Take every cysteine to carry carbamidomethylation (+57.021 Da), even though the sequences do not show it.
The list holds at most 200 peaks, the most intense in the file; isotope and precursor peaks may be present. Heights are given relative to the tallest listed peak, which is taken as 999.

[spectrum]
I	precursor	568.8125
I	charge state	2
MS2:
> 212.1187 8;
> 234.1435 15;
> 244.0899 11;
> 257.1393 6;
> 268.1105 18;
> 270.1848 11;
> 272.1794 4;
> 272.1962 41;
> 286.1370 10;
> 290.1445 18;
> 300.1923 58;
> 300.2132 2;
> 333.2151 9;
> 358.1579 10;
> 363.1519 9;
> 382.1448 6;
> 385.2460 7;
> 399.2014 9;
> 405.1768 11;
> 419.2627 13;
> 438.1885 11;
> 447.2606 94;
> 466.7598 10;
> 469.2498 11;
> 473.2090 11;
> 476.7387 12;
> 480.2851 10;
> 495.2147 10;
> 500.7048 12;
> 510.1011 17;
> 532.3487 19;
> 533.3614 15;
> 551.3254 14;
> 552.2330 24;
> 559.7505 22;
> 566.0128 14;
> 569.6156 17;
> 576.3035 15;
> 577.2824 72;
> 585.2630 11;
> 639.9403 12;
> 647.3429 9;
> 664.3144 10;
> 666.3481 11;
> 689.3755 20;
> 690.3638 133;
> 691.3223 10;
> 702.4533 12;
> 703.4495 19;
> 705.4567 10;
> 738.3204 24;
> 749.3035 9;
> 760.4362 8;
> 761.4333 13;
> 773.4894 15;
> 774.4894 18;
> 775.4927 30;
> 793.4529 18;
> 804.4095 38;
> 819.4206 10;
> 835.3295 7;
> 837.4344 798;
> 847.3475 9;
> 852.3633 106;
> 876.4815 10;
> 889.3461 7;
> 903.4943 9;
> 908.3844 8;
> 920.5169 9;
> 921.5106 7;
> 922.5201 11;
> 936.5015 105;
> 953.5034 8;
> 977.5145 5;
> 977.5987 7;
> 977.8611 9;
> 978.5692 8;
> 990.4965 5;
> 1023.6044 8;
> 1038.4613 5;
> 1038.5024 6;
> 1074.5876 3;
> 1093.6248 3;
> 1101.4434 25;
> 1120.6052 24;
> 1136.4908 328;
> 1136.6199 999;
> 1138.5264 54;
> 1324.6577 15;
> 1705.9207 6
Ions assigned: 234.1435 = y2; 272.1962 = a2; 300.1923 = b2; 333.2151 = y3; 358.1579 = internal IED; 419.2627 = a3; 447.2606 = b3; 577.2824 = y5; 689.3755 = b5; 690.3638 = y6; 804.4095 = b6; 819.4206 = y7-H2O; 837.4344 = y7; 903.4943 = b7; 936.5015 = y8; 990.4965 = b8; 1136.6199 = p
Leading candidate: K[Lactyl]VFIEDVSK - likely
Precursor neutral mass: 1135.610 Da

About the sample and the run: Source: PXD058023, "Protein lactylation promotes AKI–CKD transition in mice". Species of origin: Mus musculus. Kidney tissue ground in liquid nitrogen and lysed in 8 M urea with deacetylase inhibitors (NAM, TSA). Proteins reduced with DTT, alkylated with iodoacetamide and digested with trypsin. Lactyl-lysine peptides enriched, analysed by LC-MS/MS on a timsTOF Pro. Conditions of this sample: material: kidney. The proteins had been digested by trypsin. Instrument: timsTOF Pro. The peak lists were processed by MaxQuant, which moves fragments of known charge to their 1+ m/z.